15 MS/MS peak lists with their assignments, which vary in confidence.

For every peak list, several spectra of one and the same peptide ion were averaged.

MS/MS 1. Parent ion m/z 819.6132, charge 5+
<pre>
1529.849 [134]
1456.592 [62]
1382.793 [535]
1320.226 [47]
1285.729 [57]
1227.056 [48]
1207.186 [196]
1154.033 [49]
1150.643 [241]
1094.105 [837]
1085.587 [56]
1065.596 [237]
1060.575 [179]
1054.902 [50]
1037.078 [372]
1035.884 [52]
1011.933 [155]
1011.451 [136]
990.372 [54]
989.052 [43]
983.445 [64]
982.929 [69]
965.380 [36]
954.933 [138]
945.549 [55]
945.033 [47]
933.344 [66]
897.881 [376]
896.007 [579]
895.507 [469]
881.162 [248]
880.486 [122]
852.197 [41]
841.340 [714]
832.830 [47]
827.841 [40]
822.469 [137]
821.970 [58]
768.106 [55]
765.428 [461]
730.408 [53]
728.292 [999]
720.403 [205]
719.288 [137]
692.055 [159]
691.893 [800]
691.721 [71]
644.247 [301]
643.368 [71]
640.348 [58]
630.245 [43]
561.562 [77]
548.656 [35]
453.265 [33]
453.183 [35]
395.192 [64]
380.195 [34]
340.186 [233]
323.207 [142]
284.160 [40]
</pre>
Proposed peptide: SC[Carbamidomethyl]DKTHTCPPC[Carbamidomethyl]PAPELLGGPSVFLFPPKPKDTLMISR
How sure: fairly confident
Mods: carbamidomethylation on C2 and carbamidomethylation on C11; Explained intensity: 86%; Backbone bonds with an ion: 16 of 36
Explained peaks: y6 at 720.40, y9 at 1060.58, y11 at 1285.73, y11 2+ at 643.37, y12 at 1382.79, y12 2+ at 691.89, y13 at 1529.85, y13 2+ at 765.43, y14 2+ at 821.97, y15 2+ at 895.51, y16 2+ at 945.03, y18 2+ at 1037.08, y18 3+ at 691.72, y19 2+ at 1065.60, y20 2+ at 1094.11, y21 2+ at 1150.64, y22 2+ at 1207.19, y24 2+ at 1320.23, y24 3+ at 880.49, b8 at 933.34, b11 2+ at 644.25, b13 2+ at 728.29, b15 2+ at 841.34, b16 2+ at 897.88, b18 2+ at 982.93, b19 2+ at 1011.45, y20-NH3 2+ at 1085.59, b13-H2O 2+ at 719.29, b15-NH3 2+ at 832.83, int(PSV) at 284.16, int(PPK) at 323.21, int(PEL) at 340.19, int(PAPE) at 395.19, int(PELL) at 453.27, y18 3+ 13C at 692.06, y15 2+ 13C at 896.01, y16 2+ 13C at 945.55, b18 2+ 13C at 983.45

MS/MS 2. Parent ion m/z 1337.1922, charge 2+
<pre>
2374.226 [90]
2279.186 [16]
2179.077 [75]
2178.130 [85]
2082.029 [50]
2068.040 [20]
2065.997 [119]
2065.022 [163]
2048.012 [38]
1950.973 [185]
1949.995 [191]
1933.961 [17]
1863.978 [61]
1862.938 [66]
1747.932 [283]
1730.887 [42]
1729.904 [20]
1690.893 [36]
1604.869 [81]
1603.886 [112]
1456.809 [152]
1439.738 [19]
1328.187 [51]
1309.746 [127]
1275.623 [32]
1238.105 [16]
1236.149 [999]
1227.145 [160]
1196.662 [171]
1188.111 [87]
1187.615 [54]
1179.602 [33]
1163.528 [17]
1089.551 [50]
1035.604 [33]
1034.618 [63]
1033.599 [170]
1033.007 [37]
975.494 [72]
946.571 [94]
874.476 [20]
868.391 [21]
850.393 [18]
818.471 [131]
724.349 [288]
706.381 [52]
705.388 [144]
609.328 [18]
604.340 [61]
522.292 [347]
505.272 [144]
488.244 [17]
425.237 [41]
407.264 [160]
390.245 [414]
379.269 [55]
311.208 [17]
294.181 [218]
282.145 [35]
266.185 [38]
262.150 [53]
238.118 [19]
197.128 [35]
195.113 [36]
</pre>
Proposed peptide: TTPPVLDSDGSFFLYSKLTVDKSR
How sure: confident
Mods: none; Explained intensity: 83%; Backbone bonds with an ion: 18 of 23
Explained peaks: y2 at 262.15, y3 at 390.25, y4 at 505.27, y5 at 604.34, y6 at 705.39, y7 at 818.47, y8 at 946.57, y9 at 1033.60, y10 at 1196.66, y11 at 1309.75, y12 at 1456.81, y13 at 1603.89, y15 at 1747.93, y15 2+ at 874.48, y17 at 1950.00, y17 2+ at 975.49, y18 at 2065.02, y18 2+ at 1033.01, y19 2+ at 1089.55, y21 at 2374.23, y21 2+ at 1187.62, y22 2+ at 1236.15, y4-NH3 at 488.24, y22-H2O 2+ at 1227.15, b3-H2O at 282.15, b7-H2O at 706.38, b18-H2O at 1950.97, p-H2O 2+ at 1328.19, int(PP) at 195.11, int(PV) at 197.13, int(PPV) at 294.18, int(PPVL) at 407.26, int(PVLD) at 425.24, int(PPVLD) at 522.29, int(PPVLDS) at 609.33, y9 13C at 1034.62, y9 13C2 at 1035.60, y21 2+ 13C at 1188.11, y13 13C at 1604.87, y18 13C at 2066.00

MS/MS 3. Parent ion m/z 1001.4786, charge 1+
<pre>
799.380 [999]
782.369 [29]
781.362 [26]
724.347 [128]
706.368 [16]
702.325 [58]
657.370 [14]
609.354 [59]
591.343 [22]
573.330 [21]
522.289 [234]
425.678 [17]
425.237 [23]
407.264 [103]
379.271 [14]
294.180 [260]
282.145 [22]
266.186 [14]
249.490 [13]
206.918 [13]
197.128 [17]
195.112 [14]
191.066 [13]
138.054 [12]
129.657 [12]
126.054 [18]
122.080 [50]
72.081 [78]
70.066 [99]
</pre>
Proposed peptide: TTPPVLDSDG
How sure: fairly confident
Mods: none; Explained intensity: 84%; Backbone bonds with an ion: 4 of 9
Explained peaks: y2 at 191.07, y7 at 702.33, y8 at 799.38, b6 at 609.35, y8-H2O at 781.36, b6-H2O at 591.34, b7-H2O at 706.37, int(PP) at 195.11, int(PV) at 197.13, int(PPV) at 294.18, int(PPVL) at 407.26, int(PVLD) at 425.24, int(PPVLD) at 522.29, imm(P) at 70.07, imm(V) at 72.08

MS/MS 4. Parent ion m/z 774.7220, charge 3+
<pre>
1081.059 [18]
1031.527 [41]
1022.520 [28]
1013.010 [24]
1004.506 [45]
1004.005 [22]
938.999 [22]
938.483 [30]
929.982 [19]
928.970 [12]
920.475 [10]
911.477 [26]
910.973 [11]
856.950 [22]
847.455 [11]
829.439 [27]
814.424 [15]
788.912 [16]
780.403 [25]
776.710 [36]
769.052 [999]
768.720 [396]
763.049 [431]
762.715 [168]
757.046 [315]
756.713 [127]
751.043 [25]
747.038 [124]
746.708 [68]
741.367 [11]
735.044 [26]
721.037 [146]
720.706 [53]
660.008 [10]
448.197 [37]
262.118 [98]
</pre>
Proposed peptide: FNWYVDGVEVHNAK[Hex]TKPR
How sure: doubtful
Other candidates: FNWYVDGVEVHNAKTK[Hex]PR [doubtful]
Explained peaks under the best match: b2 at 262.12, b3 at 448.20, y14-H2O 2+ at 847.46, y15-H2O 2+ at 928.97, y16-NH3 2+ at 1022.52, p-H2O 3+ at 768.72, p-NH3 3+ at 769.05

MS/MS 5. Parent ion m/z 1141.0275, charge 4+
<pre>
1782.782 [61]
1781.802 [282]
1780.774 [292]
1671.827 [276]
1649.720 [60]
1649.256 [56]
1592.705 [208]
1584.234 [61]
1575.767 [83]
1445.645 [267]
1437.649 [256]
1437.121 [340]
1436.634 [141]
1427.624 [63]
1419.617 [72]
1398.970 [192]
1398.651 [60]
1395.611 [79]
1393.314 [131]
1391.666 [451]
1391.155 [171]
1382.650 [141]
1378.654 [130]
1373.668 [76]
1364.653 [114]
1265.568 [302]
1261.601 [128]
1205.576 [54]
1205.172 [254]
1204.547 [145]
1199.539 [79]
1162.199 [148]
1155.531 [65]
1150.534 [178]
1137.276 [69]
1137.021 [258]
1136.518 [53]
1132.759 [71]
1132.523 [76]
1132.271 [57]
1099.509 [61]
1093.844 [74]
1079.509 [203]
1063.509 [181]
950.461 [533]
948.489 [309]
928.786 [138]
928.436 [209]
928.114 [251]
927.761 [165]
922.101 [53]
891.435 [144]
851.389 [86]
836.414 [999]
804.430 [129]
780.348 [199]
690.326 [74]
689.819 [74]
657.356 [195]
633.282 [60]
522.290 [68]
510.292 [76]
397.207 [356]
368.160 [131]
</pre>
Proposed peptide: GFYPSDIAVEWESNGQPENNYK[Hex]TTPPVLDSDGSFFLYSK
How sure: confident
Mods: a hexose on K22; Explained intensity: 70%; Backbone bonds with an ion: 18 of 38
Explained peaks: y3 at 397.21, y4 at 510.29, y5 at 657.36, y6 at 804.43, y8 at 948.49, y9 at 1063.51, y10 at 1150.53, y11 2+ at 633.28, y12 at 1378.65, y12 2+ at 689.82, y15 at 1671.83, y15 2+ at 836.41, y23 2+ at 1391.16, y23 3+ at 927.76, y27 2+ at 1584.23, y28 3+ at 1099.51, y30 3+ at 1204.55, y36 3+ at 1398.65, b3 at 368.16, b7 at 780.35, b8 at 851.39, b9 at 950.46, b10 at 1079.51, b11 at 1265.57, b16 at 1780.77, b24 2+ at 1445.65, y10-H2O at 1132.52, y19-NH3 2+ at 1155.53, y23-NH3 2+ at 1382.65, b24-H2O 2+ at 1436.63, b24-NH3 2+ at 1437.12, p-H2O 4+ at 1136.52, int(PPVLD) at 522.29, y12 2+ 13C at 690.33, y23 2+ 13C at 1391.67, y36 3+ 13C at 1398.97, b16 13C at 1781.80, b16 13C2 at 1782.78

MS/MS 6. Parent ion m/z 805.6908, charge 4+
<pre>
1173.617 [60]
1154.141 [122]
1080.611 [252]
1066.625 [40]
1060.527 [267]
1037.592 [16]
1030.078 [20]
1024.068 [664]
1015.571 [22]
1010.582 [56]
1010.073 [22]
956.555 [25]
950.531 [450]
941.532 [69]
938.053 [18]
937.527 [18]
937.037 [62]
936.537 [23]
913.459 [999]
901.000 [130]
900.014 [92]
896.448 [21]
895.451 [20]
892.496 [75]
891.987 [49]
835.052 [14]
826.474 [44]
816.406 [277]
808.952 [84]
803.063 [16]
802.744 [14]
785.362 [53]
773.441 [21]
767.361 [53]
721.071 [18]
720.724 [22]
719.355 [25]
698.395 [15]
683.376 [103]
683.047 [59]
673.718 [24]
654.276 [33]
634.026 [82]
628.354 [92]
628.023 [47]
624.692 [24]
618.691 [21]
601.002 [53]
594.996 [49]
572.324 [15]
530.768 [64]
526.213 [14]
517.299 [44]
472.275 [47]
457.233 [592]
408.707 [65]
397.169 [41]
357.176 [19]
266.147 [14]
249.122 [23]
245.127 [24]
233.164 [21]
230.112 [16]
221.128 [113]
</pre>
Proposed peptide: TFGGGTKVEIKRTVAAPSVFIFPPSDEQLK
How sure: fairly confident
Mods: none; Explained intensity: 82%; Backbone bonds with an ion: 11 of 29
Explained peaks: y4 at 517.30, y6 at 719.36, y7 at 816.41, y7 2+ at 408.71, y8 at 913.46, y8 2+ at 457.23, y9 at 1060.53, y9 2+ at 530.77, y10 at 1173.62, b2 at 249.12, b15 2+ at 773.44, b16 2+ at 808.95, b18 2+ at 901.00, b18 3+ at 601.00, b19 2+ at 950.53, b19 3+ at 634.03, b20 2+ at 1024.07, b20 3+ at 683.05, b21 2+ at 1080.61, b22 2+ at 1154.14, y8-H2O at 895.45, b18-H2O 2+ at 891.99, b19-H2O 2+ at 941.53, a2 at 221.13, int(FP) at 245.13, int(PPSD) at 397.17, int(PPSDE) at 526.21, int(PPSDEQ) at 654.28, b20 3+ 13C at 683.38, b18-H2O 2+ 13C at 892.50, y8-H2O 13C at 896.45

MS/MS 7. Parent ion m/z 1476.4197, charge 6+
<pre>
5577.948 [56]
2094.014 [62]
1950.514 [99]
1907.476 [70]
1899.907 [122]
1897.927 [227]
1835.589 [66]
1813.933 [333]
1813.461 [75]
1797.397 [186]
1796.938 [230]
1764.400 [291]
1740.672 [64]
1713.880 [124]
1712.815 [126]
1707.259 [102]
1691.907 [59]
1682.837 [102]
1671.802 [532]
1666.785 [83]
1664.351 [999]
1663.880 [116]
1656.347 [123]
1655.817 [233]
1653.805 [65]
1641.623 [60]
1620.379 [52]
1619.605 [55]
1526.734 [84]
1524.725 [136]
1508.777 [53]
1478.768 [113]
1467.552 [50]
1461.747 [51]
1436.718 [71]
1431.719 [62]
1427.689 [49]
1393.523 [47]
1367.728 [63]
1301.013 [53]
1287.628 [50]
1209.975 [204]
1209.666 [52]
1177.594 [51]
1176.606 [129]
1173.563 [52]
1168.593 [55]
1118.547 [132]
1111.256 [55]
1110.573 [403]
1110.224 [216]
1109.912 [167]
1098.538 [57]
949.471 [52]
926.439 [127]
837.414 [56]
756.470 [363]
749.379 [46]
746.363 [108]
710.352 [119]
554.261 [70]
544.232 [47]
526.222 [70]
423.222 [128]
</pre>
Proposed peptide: STSGGTAALGCLVKDYFPEPVTVSWNSGALTSGVHTFPAVLQSSGLYSLSSVVTVPSSSLGTQTYICNVNHKPSNTKVDKRVEPK
How sure: tentative
Explained peaks: y6 at 756.47, y30 2+ at 1664.35, y30 3+ at 1109.91, y31 2+ at 1713.88, y32 2+ at 1764.40, y32 3+ at 1176.61, y33 2+ at 1813.93, y36 2+ at 1950.51, b9 at 746.36, b13 at 1118.55, b16 at 1524.73, b17 at 1671.80, b19 at 1897.93, b21 at 2094.01, y30-NH3 2+ at 1655.82, b7-H2O at 544.23, b17-H2O at 1653.81, int(PEPV) at 423.22, int(KDYF) at 554.26

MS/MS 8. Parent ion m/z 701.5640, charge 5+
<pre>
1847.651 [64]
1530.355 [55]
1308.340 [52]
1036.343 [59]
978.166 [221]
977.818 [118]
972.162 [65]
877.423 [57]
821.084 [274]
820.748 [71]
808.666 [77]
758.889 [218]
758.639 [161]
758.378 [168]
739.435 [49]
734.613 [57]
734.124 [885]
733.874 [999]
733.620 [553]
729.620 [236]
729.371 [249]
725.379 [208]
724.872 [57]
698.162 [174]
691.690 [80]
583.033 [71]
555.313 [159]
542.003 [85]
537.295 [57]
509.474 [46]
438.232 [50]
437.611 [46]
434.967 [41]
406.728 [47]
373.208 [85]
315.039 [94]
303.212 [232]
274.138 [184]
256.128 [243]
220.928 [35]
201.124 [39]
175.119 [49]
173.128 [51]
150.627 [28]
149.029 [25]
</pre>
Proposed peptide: SSVVTVPSSSLGTQTYIC[Carbamidomethyl]NVNHKPSNTKVDKR
How sure: fairly confident
Mods: carbamidomethylation on C18; Explained intensity: 27%; Backbone bonds with an ion: 8 of 31
Explained peaks: y1 at 175.12, y2 at 303.21, y17 3+ at 691.69, y18 3+ at 725.38, y26 3+ at 977.82, b3 at 274.14, b4 at 373.21, b23 3+ at 820.75, b3-H2O at 256.13, b6-H2O at 555.31, p-NH3 5+ at 698.16, y26 3+ 13C at 978.17

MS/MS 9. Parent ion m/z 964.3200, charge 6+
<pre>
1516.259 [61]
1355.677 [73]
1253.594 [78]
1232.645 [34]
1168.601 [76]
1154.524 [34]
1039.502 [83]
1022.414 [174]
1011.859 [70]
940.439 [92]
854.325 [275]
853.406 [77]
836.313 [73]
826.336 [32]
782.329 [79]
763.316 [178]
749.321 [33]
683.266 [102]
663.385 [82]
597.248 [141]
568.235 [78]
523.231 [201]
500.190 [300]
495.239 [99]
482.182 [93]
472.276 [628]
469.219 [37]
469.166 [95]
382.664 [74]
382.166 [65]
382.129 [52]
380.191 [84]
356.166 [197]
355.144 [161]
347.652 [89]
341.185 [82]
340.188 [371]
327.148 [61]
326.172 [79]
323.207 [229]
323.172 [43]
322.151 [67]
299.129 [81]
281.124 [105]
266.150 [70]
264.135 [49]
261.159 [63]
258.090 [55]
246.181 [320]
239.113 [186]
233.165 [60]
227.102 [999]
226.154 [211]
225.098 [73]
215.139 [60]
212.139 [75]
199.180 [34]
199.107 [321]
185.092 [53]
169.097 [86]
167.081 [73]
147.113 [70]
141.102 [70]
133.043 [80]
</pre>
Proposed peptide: THTC[Carbamidomethyl]PPC[Carbamidomethyl]PAPELLGGPSVFLFPPKPKDTLMISRTPEVTC[Carbamidomethyl]VVVDVSHEDPEVK
How sure: fairly confident
Mods: carbamidomethylation on C4, carbamidomethylation on C7 and carbamidomethylation on C39; Explained intensity: 53%; Backbone bonds with an ion: 14 of 51
Explained peaks: y1 at 147.11, y2 at 246.18, y4 at 472.28, y7 at 853.41, y8 at 940.44, y9 at 1039.50, y10 at 1154.52, y11 at 1253.59, b2 at 239.11, b4 at 500.19, b5 at 597.25, b5 2+ at 299.13, b6 2+ at 347.65, b7 at 854.33, b9 at 1022.41, b3-H2O at 322.15, b4-H2O at 482.18, b7-H2O at 836.31, a7 at 826.34, int(PAP) at 266.15, int(PPK) at 323.21, int(PEV) at 326.17, int(PEL) at 340.19, int(PKD) at 341.19, int(C[Carbamidomethyl]PP) at 355.14, int(HED) at 382.13, int(SHED) at 469.17, int(PPC[Carbamidomethyl]PA) at 523.23, int(PPKPKD) at 663.39, imm(C(cam)) at 133.04

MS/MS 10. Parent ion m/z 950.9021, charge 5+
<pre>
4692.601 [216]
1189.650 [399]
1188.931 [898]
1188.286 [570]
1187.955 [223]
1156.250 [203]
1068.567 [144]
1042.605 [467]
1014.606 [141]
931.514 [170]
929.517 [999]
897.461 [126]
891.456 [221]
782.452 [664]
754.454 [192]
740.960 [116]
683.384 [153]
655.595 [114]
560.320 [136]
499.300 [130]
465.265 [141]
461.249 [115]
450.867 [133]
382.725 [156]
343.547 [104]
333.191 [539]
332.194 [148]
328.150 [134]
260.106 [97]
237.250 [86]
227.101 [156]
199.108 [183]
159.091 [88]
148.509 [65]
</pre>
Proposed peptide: RTVAAPSVFIFPPSDEQLKSGTASVVC[Carbamidomethyl]LLNNFYPREAKVQWK
How sure: tentative
Explained peaks: y2 at 333.19, y3 at 461.25, y4 at 560.32, y31 3+ at 1187.96, b5 at 499.30, b7 at 683.38, b8 at 782.45, b9 at 929.52, b9 2+ at 465.27, b10 at 1042.61, b8-H2O 2+ at 382.73, a8 at 754.45, a10 at 1014.61, int(VC[Carbamidomethyl]) at 260.11, imm(W) at 159.09, y31 3+ 13C at 1188.29

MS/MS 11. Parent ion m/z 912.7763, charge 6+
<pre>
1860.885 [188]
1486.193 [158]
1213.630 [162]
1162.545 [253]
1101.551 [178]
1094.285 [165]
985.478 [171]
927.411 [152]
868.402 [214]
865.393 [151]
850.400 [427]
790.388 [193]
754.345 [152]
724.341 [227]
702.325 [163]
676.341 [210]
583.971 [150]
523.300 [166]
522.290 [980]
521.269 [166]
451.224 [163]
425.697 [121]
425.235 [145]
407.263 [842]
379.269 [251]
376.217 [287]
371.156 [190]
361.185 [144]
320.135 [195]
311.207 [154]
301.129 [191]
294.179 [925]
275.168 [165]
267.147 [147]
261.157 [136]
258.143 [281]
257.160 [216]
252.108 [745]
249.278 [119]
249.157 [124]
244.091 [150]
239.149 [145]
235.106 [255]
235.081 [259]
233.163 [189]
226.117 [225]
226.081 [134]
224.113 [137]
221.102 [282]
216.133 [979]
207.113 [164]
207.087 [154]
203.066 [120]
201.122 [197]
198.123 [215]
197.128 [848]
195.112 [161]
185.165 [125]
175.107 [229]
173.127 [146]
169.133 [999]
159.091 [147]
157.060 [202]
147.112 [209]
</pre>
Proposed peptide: TTPPVLDSDGSFFLYSKLTVDKSRWQQGNVFSC[Carbamidomethyl]SVM[Oxidation]HEALHNHYTQK
How sure: doubtful
Other candidates: TTPPVLDSDGSFFLYSKLTVDKSRW[Oxidation]QQGNVFSC[Carbamidomethyl]SVMHEALHNHYTQK [doubtful]; TTPPVLDSDGSFFLYSKLTVDKSRWQQGNVFSC[Carbamidomethyl]SVMH[Oxidation]EALHNHYTQK [doubtful]
Explained peaks under the best match: y1 at 147.11, y2 at 275.17, y3 at 376.22, y5 at 676.34, y5 3+ at 226.12, y6 at 790.39, y7 at 927.41, y17 3+ at 702.33, y2-H2O at 257.16, y2-NH3 at 258.14, y4-H2O at 521.27, y12-NH3 2+ at 754.35, a2 at 175.11, imm(W) at 159.09

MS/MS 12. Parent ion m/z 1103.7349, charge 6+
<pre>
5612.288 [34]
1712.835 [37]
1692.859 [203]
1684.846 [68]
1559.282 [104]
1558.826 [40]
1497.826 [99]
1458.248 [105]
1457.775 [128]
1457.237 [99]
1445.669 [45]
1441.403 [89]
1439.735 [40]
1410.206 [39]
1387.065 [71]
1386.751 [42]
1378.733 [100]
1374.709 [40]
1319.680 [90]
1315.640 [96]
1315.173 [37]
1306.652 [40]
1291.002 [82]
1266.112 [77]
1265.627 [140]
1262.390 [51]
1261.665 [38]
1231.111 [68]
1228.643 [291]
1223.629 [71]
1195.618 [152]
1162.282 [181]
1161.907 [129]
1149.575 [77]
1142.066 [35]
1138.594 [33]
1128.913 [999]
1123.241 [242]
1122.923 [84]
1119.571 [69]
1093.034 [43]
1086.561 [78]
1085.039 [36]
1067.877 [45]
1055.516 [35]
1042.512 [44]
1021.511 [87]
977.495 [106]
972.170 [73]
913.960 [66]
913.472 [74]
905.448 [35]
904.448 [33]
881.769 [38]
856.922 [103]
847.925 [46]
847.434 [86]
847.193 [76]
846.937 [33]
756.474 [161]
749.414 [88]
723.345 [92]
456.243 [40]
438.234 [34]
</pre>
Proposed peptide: SWNSGALTSGVHTFPAVLQSSGLYSLSSVVTVPSSSLGTQTYIC[Carbamidomethyl]NVNHKPSNTKVDKRVEPK
How sure: fairly confident
Mods: carbamidomethylation on C44; Explained intensity: 58%; Backbone bonds with an ion: 16 of 61
Explained peaks: y6 at 756.47, y13 at 1497.83, y13 2+ at 749.41, y25 2+ at 1457.24, y30 2+ at 1692.86, y30 3+ at 1128.91, y32 3+ at 1195.62, y33 3+ at 1228.64, y34 3+ at 1261.67, y36 3+ at 1319.68, b14 at 1445.67, b14 2+ at 723.35, b17 at 1712.84, b17 2+ at 856.92, b18 2+ at 913.47, b19 2+ at 977.50, b22 2+ at 1093.03, b23 2+ at 1149.58, b24 2+ at 1231.11, b27 2+ at 1374.71, b11-H2O at 1042.51, b17-H2O 2+ at 847.93, b21-H2O 2+ at 1055.52, b25-H2O 2+ at 1265.63, b25-NH3 2+ at 1266.11, b31-NH3 2+ at 1559.28, a17 at 1684.85, b18 2+ 13C at 913.96

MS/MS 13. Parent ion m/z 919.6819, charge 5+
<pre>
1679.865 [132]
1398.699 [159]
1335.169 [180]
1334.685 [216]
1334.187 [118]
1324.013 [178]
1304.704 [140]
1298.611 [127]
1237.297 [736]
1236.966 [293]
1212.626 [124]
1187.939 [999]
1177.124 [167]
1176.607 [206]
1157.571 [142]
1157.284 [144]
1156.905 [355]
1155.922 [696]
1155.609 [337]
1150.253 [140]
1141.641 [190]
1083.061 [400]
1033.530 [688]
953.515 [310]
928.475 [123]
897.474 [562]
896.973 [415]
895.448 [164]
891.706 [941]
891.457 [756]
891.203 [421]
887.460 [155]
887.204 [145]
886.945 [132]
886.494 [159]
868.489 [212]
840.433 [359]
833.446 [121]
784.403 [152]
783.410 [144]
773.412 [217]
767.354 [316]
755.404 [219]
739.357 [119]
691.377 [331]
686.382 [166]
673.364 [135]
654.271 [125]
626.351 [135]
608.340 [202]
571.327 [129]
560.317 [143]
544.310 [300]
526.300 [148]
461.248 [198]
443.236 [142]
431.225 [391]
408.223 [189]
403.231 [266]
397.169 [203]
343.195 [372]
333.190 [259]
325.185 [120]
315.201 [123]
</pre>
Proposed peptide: TVAAPSVFIFPPSDEQLKSGTASVVC[Carbamidomethyl]LLNNFYPREAKVQWK
How sure: fairly confident
Mods: carbamidomethylation on C26; Explained intensity: 58%; Backbone bonds with an ion: 19 of 40
Explained peaks: y2 at 333.19, y3 at 461.25, y4 at 560.32, y9 at 1141.64, y9 2+ at 571.33, y10 at 1304.70, y12 2+ at 783.41, y13 at 1679.87, y13 2+ at 840.43, y14 2+ at 896.97, y15 2+ at 953.52, y17 2+ at 1083.06, y18 3+ at 755.40, y19 3+ at 784.40, y23 2+ at 1334.19, y30 3+ at 1155.61, y31 3+ at 1187.94, y32 3+ at 1236.97, b4 at 343.20, b7 at 626.35, b8 at 773.41, b9 at 886.49, y3-H2O at 443.24, b4-H2O at 325.19, b7-H2O at 608.34, b9-H2O at 868.49, b23-NH3 2+ at 1157.57, a4 at 315.20, int(PPSD) at 397.17, int(FIF) at 408.22, int(PSVF) at 431.23, int(PSVFI) at 544.31, int(PPSDEQ) at 654.27, int(PSVFIF) at 691.38, y14 2+ 13C at 897.47, y32 3+ 13C at 1237.30, y23 2+ 13C at 1334.69, y23 2+ 13C2 at 1335.17

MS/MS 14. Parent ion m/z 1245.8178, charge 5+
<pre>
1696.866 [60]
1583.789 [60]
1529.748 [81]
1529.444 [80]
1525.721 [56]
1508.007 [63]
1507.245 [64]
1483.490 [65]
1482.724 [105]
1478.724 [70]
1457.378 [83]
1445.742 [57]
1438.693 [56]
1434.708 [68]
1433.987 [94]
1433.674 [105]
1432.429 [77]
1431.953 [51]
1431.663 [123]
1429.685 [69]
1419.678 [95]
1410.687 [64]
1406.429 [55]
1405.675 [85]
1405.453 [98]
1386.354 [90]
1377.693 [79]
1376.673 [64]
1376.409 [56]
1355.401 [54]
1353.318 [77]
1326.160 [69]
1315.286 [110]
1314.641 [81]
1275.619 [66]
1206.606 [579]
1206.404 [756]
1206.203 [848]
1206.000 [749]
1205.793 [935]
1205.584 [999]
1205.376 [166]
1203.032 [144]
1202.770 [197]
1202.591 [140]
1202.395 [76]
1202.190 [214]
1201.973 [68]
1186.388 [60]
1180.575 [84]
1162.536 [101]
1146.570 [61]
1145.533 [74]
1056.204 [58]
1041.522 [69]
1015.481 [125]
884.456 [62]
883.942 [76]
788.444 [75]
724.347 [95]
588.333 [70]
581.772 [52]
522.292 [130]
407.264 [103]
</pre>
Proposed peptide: TTPPVLDSDGSFFLYSKLTVDKSRWQQGNVFSC[Carbamidomethyl]SVMHEALHNHYTQKSLSLSPGK
How sure: tentative
Explained peaks: y6 at 588.33, y8 at 788.44, y13 at 1445.74, y15 at 1696.87, y25 2+ at 1429.69, y34 3+ at 1314.64, y37 3+ at 1419.68, y38 3+ at 1457.38, y53 5+ at 1205.38, b22 2+ at 1206.61, y21-NH3 2+ at 1180.58, y53 5+ 13C at 1205.58, y53 5+ 13C2 at 1205.79, y53 5+ 13C3 at 1206.00

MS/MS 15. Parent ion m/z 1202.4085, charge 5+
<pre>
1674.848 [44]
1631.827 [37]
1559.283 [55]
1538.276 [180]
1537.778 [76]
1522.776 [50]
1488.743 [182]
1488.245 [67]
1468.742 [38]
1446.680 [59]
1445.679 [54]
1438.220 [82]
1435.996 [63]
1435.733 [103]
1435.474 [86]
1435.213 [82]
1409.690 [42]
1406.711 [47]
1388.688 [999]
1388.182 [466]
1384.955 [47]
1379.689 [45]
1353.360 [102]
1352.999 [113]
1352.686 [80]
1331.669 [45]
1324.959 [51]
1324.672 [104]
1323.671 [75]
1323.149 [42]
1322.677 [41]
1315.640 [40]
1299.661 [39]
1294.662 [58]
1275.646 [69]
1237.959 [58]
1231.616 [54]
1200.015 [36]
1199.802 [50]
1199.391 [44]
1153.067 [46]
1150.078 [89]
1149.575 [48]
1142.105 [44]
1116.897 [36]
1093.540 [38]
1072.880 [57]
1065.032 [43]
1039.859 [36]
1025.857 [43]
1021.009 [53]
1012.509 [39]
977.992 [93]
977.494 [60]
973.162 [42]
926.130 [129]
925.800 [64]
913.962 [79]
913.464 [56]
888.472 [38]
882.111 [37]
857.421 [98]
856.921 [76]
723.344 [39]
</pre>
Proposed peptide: SWNSGALTSGVHTFPAVLQSSGLYSLSSVVTVPSSSLGTQTYIC[Carbamidomethyl]NVNHKPSNTKVDK
How sure: tentative
Explained peaks: y8 at 888.47, y25 2+ at 1388.18, y25 3+ at 925.80, y27 2+ at 1488.25, y28 2+ at 1537.78, b14 at 1445.68, b14 2+ at 723.34, b17 2+ at 856.92, b18 2+ at 913.46, b19 2+ at 977.49, b20 2+ at 1021.01, b23 2+ at 1149.58, y18-NH3 2+ at 1065.03, b28-NH3 2+ at 1409.69, b31-NH3 2+ at 1559.28, b17 2+ 13C at 857.42, b18 2+ 13C at 913.96, y25 3+ 13C at 926.13, b19 2+ 13C at 977.99, b23 2+ 13C at 1150.08, y25 2+ 13C at 1388.69, b14 13C at 1446.68, y27 2+ 13C at 1488.74, y28 2+ 13C at 1538.28

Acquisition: Acquired with HCD fragmentation.